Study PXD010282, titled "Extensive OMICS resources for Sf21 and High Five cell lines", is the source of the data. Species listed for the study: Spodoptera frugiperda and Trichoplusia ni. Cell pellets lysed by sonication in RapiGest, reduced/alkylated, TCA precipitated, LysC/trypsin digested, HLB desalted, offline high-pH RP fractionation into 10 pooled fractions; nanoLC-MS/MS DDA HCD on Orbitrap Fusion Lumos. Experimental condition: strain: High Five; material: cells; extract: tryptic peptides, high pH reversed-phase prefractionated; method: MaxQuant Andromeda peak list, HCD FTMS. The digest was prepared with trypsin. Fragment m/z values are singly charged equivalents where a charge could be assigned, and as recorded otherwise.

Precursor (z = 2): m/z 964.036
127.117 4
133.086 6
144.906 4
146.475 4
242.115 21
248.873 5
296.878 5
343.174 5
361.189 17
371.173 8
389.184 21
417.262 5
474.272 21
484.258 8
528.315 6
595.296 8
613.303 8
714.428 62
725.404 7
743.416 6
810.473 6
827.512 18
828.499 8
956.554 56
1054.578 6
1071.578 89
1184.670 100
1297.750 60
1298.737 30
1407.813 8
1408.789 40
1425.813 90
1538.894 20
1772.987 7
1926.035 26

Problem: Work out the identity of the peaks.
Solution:
242.115  b3
361.189  a4
371.173  b4-H2O
389.184  b4
417.262  y3
484.258  b5-H2O
613.303  b6-NH3
714.428  y6
725.404  b7-H2O
743.416  b7
827.512  y7
956.554  y8
1071.578  y9
1184.670  y10
1297.750  y11
1407.813  y12-H2O
1408.789  y12-NH3
1425.813  y12
1538.894  y13
1772.987  y15

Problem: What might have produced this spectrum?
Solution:
1) GPSFIQLIDELPSLNRK (high)